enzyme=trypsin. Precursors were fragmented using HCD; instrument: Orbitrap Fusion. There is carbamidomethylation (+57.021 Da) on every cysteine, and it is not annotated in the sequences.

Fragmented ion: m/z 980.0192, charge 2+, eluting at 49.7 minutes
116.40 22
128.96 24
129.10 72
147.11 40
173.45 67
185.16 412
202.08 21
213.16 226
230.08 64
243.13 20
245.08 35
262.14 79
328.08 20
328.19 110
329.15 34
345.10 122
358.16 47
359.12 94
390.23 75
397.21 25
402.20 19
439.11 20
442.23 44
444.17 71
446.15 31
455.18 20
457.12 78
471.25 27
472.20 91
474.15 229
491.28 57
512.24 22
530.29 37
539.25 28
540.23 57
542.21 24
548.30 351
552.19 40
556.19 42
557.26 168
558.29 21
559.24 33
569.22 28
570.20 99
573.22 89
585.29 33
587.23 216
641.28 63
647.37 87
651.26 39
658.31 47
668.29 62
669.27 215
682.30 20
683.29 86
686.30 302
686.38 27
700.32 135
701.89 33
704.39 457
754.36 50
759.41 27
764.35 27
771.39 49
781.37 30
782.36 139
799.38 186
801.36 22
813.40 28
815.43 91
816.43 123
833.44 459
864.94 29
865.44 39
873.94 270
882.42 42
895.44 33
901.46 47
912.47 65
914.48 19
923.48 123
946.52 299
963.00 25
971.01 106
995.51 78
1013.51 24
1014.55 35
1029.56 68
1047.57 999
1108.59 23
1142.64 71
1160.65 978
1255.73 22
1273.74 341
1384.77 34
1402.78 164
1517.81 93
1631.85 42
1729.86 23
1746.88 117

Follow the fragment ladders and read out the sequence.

The precursor's neutral mass is 1958.024 Da, given m/z 980.0192 and charge 2+.

y series, reading in from the C-terminus, initial value water plus a proton (19.018):
y1 147.11: +128.09 = K
y2 262.14: +115.03 = D
y3 390.23: +128.09 = K
y4 491.28: +101.05 = T
y5 548.30: +57.02 = G
y6 647.37: +99.07 = V
y7 704.39: +57.02 = G
y8 833.44: +129.05 = E
y9 946.52: +113.08 = L/I
y10 1047.57: +101.05 = T
y11 1160.65: +113.08 = L/I
y12 1273.74: +113.09 = L/I
y13 1402.78: +129.04 = E
y14 1517.81: +115.03 = D
y15 1631.85: +114.04 = N
y16 1746.88: +115.03 = D
From the last y ion to the intact peptide (MH+): 212.15 = a gap, perhaps L/I + V

b series from the N-terminal end, starting value H+ (1.007):
b2 213.16: +212.15 = a gap, perhaps L/I + V
b3 328.19: +115.03 = D
b4 442.23: +114.04 = N
b5 557.26: +115.03 = D
b6 686.30: +129.04 = E
b7 799.38: +113.08 = L/I
b8 912.47: +113.09 = L/I
b9 1013.51: +101.04 = T

From these steps alone: {212.15}DNDELLTLEGVGTKDK. L is written for L/I.

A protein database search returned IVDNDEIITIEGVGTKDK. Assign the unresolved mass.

212.15 Da is IV, whose residues add up to 212.152.
Calculated mass 1958.021 Da; observed 1958.024 Da.

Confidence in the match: 99%
Assigned peaks:
147.11	y1
262.14	y2
390.23	y3
491.28	y4
548.30	y5
647.37	y6
704.39	y7
833.44	y8
946.52	y9
1047.57	y10
1160.65	y11
1273.74	y12
1402.78	y13
701.89	y13++
1517.81	y14
759.41	y14++
1631.85	y15
816.43	y15++
1746.88	y16
873.94	y16++
923.48	y17++
213.16	b2
328.19	b3
442.23	b4
557.26	b5
686.30	b6
799.38	b7
912.47	b8
1013.51	b9
129.10	y1-H2O
530.29	y5-H2O
686.38	y7-H2O
815.43	y8-H2O
1029.56	y10-H2O
1142.64	y11-H2O
1255.73	y12-H2O
1384.77	y13-H2O
1729.86	y16-NH3
864.94	y16-H2O++
865.44	y16-NH3++
914.48	y17-H2O++
539.25	b5-H2O
540.23	b5-NH3
668.29	b6-H2O
669.27	b6-NH3
781.37	b7-H2O
782.36	b7-NH3
895.44	b8-NH3
995.51	b9-H2O
1108.59	b10-H2O
185.16	a2
658.31	a6
771.39	a7
971.01	precursor-H2O++
202.08	int(DN-CO)
230.08	int(DN)
243.13	int(EI)
245.08	int(DE)
329.15	int(VDN)
345.10	int(DND)
358.16	int(DEI)
359.12	int(NDE)
402.20	int(GTKD)
444.17	int(VDND)
471.25	int(DEII)
472.20	int(NDEI)
474.15	int(DNDE)